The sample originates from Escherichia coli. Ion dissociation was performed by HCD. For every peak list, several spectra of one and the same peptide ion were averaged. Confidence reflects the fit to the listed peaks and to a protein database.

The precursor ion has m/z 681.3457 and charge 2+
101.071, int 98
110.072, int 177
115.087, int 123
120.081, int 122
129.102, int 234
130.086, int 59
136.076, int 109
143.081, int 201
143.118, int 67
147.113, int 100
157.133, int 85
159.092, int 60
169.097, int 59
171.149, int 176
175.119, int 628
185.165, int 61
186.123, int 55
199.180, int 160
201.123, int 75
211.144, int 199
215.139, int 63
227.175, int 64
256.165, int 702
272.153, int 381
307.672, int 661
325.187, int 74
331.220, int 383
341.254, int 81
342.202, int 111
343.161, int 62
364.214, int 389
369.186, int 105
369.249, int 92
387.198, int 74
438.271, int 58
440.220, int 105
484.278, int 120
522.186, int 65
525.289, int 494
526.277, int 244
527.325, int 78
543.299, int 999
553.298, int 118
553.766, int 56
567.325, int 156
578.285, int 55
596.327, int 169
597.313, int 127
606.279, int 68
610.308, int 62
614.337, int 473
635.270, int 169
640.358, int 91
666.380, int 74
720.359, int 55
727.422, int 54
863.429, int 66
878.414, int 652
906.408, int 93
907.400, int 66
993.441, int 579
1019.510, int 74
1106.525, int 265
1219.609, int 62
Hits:
#1 AALIDC[Trioxidation]LAPDRR | near certain, 99%
Mods: trioxidation on C6
Share of listed intensity explained: 65%
Order not shown by the fragments: P9-D10
Fragment annotation:
a2	115.09
b2	143.08
internal-AP	169.10
y1	175.12
internal-LI-28	199.18
internal-LI	227.18
b3	256.17
y2	331.22
a4	341.25
internal-LID	342.20
y6^2+	364.21
internal-PDR	369.19
b4	369.25
internal-APDR	440.22
b5	484.28
y4-18	525.29
y4-17	526.28
y4	543.30
y9^2+	553.77
y5-18	596.33
y5-17	597.31
y10^2+	610.31
y5	614.34
b6	635.27
y6	727.42
y7	878.41
y8	993.44
y9	1106.53
y10	1219.61